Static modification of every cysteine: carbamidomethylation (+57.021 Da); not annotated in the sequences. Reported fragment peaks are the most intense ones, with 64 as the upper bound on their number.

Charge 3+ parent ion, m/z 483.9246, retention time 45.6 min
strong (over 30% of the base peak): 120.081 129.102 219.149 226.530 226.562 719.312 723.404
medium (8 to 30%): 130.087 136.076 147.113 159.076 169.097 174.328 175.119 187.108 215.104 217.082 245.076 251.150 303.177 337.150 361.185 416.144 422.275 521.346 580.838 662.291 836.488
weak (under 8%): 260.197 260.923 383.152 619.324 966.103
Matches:
- VDENGVISDVKFK | 0.99
PTMs: none; Calculated monoisotopic mass: 1448.7511 Da; Mass error: +0.6 ppm; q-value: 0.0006; Observed mass: 1448.752 Da
Fragment annotation:
120.081 → immonium F
129.102 → y1-H2O+
130.087 → y1-NH3+
147.113 → y1+
187.108 → a2+
215.104 → b2+
416.144 → internal-DENG
422.275 → y3+
521.346 → y4+
723.404 → y6+
836.488 → y7+

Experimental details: Sampled organism(s): Fomitopsis pinicola. Cleavage enzyme: trypsin. Run on Orbitrap Exploris 480.